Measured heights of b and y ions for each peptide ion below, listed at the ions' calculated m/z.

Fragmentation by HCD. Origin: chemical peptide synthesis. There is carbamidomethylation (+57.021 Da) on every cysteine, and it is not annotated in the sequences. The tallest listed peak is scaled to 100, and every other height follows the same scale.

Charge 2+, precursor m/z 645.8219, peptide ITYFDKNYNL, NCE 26
(1177.552 31) = y9,
(1159.542 14) = b9,
(1076.505 100) = y8,
(1045.499 33) = b8,
(913.441 65) = y7,
(882.436 13) = b7,
(766.373 42) = y6,
(640.298 10) = b5,
(589.280 6) = y9++,
(580.275 9) = b9++,
(538.756 16) = y8++,
(523.251 6) = y4,
(246.145 21) = y2,
(215.139 78) = b2,
(132.102 7) = y1

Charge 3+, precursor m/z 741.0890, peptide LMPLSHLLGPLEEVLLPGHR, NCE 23
(1172.686 3) = b11,
(989.068 59) = y18++,
(962.549 10) = b9,
(920.531 5) = y8,
(905.528 13) = b8,
(883.999 5) = y16++,
(878.508 18) = b16++,
(840.483 3) = y15++,
(821.965 33) = b15++,
(791.489 13) = y7,
(765.423 49) = b14++,
(715.889 44) = b13++,
(692.420 51) = y6,
(658.870 21) = y12++,
(651.368 10) = b12++,
(630.359 8) = y11++,
(579.336 38) = y5,
(530.305 5) = b10++,
(466.252 100) = y4,
(396.248 5) = y7++,
(369.199 3) = y3,
(290.172 3) = y5++,
(245.132 21) = b2,
(175.119 10) = y1

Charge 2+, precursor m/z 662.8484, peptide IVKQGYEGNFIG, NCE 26
(1211.605 6) = y11,
(1136.573 99) = b10,
(1112.537 55) = y10,
(989.505 56) = b9,
(984.442 9) = y9,
(875.462 6) = b8,
(856.384 2) = y8,
(818.441 16) = b7,
(799.362 2) = y7,
(689.398 12) = b6,
(636.299 4) = y6,
(625.332 11) = b11++,
(568.790 100) = b10++,
(526.335 5) = b5,
(507.256 3) = y5,
(495.256 39) = b9++,
(469.313 12) = b4,
(438.235 1) = b8++,
(341.255 5) = b3,
(336.192 8) = y3,
(213.160 40) = b2,
(189.123 52) = y2

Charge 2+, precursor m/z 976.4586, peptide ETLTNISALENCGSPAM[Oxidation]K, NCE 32
(1608.736 7) = y15,
(1507.688 11) = y14,
(1490.679 3) = b14,
(1393.645 17) = y13,
(1280.561 90) = y12,
(1193.529 29) = y11,
(1122.492 34) = y10,
(1009.408 33) = y9,
(943.509 2) = b9,
(880.365 27) = y8,
(830.425 3) = b8,
(766.322 18) = y7,
(672.356 14) = b6,
(606.292 19) = y6,
(559.272 10) = b5,
(549.270 11) = y5,
(462.238 100) = y4,
(445.229 9) = b4,
(365.185 6) = y3,
(344.182 8) = b3,
(294.148 17) = y2,
(231.098 15) = b2,
(147.113 4) = y1

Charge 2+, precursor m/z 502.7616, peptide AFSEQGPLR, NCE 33
(933.479 3) = y8,
(786.410 100) = y7,
(699.378 20) = y6,
(570.336 30) = y5,
(467.243 3) = y8++,
(442.277 43) = y4,
(385.256 8) = y3,
(306.145 6) = b3,
(288.203 2) = y2,
(285.672 3) = y5++,
(219.113 24) = b2,
(175.119 18) = y1